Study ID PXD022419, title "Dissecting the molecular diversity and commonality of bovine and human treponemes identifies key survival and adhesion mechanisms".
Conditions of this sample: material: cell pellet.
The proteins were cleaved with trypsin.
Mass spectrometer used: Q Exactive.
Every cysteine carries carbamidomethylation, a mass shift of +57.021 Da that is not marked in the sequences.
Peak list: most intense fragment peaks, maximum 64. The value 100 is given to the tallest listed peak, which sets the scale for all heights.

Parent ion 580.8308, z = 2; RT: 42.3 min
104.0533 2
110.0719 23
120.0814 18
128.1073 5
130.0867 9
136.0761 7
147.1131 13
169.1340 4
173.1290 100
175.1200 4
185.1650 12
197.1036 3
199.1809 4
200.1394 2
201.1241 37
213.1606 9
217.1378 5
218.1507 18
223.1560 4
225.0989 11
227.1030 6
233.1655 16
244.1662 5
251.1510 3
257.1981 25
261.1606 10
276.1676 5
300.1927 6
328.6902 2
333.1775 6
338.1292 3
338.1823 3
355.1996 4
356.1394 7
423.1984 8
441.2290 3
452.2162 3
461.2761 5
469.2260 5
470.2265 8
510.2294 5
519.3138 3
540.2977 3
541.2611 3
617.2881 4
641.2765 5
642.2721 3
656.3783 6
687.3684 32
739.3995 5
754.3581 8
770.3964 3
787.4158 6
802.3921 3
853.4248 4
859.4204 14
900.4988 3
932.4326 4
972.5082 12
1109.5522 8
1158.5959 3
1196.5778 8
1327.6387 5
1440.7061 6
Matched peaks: 147.11 = y1 +K, 519.31 = y5, 656.38 = y6 +H, 328.69 = y6^2+, 787.42 = y7 +M, 900.50 = y8 +L, 261.16 = b2 +LF, 130.09 = y1-NH3, 233.17 = a2, 338.13 = internal-MHS-H2O, 356.14 = internal-MHS, 469.23 = internal-LMHS, 104.05 = immonium M, 110.07 = immonium H, 120.08 = immonium F
Top candidate: LFLMHSSVVK - 99%
Mods: none | Theoretical neutral mass: 1159.6424 Da | Backbone bonds with an ion: 5 of 9 | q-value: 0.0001 | Measured neutral mass: 1159.647 Da | Residues whose order the peaks leave open: L1-F2, S6-V9
Likely interfering peptide: SLVLMSHLGDPEKDAK, charge 3, m/z 580.64; its peaks: 201.12 = b2, 218.15 = y2, 300.19 = b3, 333.18 = y3, 461.28 = y4, 687.37 = y6, 802.39 = y7, 859.42 = y8, 972.51 = y9, 1327.64 = y12